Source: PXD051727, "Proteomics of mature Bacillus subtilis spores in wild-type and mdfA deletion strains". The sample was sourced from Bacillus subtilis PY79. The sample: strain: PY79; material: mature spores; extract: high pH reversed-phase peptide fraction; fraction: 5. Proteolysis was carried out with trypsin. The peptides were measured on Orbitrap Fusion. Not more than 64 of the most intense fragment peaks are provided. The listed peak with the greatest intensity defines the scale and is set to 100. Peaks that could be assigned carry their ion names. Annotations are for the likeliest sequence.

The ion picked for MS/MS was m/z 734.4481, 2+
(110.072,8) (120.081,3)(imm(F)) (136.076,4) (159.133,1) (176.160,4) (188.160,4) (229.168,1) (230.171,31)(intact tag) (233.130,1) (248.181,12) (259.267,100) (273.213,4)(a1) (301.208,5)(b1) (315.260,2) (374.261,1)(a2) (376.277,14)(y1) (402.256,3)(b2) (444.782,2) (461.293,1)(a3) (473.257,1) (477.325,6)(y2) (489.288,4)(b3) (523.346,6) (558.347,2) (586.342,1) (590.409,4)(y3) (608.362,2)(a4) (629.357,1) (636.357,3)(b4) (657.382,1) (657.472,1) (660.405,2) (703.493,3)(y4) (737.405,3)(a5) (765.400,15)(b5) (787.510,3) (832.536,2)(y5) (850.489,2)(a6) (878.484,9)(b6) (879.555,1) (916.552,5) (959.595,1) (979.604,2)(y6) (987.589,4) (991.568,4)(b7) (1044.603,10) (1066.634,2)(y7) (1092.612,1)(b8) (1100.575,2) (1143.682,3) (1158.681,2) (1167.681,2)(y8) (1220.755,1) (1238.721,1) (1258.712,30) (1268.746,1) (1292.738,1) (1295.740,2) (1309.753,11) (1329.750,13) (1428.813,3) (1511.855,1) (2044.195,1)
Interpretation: [TMT6plex]-ATSFELLTK[TMT6plex] (prob. 0.99)
Modified residues: a TMT 6/10/11-plex tag on the N-terminus and a TMT 6/10/11-plex tag on K9 | Calculated mass: 1466.8750 Da | Mass error: +4.5 ppm | Source protein: Lysine--tRNA ligase (lysS, P37477) | Residues: 136-144 | Neutral mass: 1466.882 Da | Residues the ladder does not order: none